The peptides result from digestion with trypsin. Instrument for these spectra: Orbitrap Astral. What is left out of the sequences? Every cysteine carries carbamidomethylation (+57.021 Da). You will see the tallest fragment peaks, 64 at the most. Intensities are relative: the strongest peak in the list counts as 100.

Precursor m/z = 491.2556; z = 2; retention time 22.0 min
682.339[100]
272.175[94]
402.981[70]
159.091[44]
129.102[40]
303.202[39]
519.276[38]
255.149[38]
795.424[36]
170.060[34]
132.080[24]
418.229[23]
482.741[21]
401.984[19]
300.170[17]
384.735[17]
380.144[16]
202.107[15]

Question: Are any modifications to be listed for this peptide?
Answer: No modifications to list.

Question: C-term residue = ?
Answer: Residue: lysine (K).

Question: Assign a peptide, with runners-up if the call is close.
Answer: WIYTDVGK (very high)

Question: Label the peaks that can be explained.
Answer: 129.10 [y1-H2O+]; 159.09 [imm W]; 272.18 [a2+]; 300.17 [b2+]; 303.20 [y3+]; 380.14 [YTD internal]; 418.23 [y4+]; 482.74 [precursor-NH3++]; 519.28 [y5+]; 682.34 [y6+]; 795.42 [y7+]

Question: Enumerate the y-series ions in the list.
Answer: y3, y4, y5, y6 and y7.

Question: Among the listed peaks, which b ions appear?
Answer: b2.

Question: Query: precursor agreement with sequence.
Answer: The m/z calculates to 491.2556, so the error is -0.1 ppm.